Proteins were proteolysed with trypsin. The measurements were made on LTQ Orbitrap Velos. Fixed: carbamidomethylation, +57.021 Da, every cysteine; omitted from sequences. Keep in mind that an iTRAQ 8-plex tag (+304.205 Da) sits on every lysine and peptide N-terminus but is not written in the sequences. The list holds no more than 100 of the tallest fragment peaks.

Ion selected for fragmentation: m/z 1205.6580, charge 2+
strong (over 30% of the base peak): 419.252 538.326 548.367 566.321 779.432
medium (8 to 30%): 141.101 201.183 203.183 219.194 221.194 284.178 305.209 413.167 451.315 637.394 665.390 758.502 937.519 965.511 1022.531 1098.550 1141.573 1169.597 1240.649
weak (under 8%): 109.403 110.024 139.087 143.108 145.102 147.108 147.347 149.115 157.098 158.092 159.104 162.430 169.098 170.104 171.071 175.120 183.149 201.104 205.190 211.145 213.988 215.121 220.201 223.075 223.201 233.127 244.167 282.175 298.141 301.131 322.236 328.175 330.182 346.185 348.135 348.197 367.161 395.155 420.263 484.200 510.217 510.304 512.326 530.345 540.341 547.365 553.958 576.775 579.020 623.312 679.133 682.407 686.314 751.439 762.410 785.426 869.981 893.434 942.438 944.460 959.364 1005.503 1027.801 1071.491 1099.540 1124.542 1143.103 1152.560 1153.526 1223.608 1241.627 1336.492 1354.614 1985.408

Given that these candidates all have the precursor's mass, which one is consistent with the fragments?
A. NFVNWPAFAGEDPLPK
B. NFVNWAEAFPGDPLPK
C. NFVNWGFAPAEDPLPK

C
Matched b and y ion counts: 8 for A, 8 for B and 11 for C.

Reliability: high, 99%
Identified fragments: 548.367 is y2, 419.252 is b1, 566.321 is b2, 538.326 is a2, 779.432 is b4, 665.390 is b3, 758.502 is y4, 413.167 is PAED internal, 1169.597 is b7, 451.315 is y1, 1022.531 is b6, 1240.649 is b8, 937.519 is a5, 965.511 is b5, 305.209 is cleaved tag, 141.101 is AP-CO internal, 637.394 is a3, 169.098 is AP internal, 751.439 is a4, 1005.503 is b6-NH3, 762.410 is b4-NH3, 1152.560 is b7-NH3, 1223.608 is b8-NH3, 211.145 is PL internal, 510.217 is PAEDP internal, 183.149 is PL-CO internal